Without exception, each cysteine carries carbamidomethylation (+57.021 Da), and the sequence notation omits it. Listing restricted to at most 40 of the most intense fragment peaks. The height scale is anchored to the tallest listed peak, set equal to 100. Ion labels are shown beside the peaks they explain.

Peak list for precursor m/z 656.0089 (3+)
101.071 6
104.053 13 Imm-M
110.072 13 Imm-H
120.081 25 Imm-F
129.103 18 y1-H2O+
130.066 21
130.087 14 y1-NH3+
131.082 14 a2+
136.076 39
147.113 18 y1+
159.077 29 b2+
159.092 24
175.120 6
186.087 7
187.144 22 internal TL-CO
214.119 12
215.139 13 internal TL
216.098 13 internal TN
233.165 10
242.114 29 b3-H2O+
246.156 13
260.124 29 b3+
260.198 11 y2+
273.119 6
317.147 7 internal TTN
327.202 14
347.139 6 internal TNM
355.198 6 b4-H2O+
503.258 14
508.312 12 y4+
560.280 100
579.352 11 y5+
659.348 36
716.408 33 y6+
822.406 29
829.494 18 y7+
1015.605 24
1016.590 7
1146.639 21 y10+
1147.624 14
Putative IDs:
- TGTLTTNMMSVLHAFTLK, very strong, 99%
Cleavages seen: 9 of 17; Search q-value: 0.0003; Protein match: Probable calcium-transporting ATPase (TBA1, P35315); Location: 359-376; Measured neutral mass: 1965.005 Da

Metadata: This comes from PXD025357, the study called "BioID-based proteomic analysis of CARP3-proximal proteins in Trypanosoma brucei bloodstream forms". This one is from Trypanosoma brucei. Conditions of this sample: material: cells; time: bloodstream form. Digestion: trypsin. Instrument: Q Exactive. Note that fragments of known charge are reported as if singly charged.